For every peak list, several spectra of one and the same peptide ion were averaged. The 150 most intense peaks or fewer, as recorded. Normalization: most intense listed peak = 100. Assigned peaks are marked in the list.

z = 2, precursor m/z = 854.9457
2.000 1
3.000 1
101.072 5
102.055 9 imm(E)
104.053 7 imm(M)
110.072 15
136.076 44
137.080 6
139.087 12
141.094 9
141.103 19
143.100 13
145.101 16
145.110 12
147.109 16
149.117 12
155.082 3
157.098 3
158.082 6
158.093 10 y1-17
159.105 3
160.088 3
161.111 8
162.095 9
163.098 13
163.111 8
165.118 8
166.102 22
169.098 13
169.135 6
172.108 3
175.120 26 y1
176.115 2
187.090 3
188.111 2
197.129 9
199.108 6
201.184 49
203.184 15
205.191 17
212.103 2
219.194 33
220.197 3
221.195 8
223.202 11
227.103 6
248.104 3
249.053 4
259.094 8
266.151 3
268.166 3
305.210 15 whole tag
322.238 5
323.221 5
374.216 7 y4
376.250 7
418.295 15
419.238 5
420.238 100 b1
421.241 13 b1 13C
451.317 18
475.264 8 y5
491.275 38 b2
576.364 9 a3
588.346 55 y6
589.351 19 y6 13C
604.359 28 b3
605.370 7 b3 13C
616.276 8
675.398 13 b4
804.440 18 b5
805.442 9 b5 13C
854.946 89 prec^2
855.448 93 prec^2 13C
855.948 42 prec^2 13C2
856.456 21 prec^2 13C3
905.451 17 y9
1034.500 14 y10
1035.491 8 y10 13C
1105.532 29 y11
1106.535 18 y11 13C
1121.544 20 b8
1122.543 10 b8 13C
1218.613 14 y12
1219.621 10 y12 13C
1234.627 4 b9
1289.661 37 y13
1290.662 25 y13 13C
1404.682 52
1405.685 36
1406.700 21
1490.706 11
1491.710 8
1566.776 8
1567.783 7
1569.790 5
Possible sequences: {"(itraq8)-DALAEMADITAAGR": "99%"}
Elemental formula: C64[13C]7H121N20[15N]O25S
Residues the ladder does not order: M6-D8, A11-G13

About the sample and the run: The sample derives from Escherichia coli. Acquired with HCD fragmentation.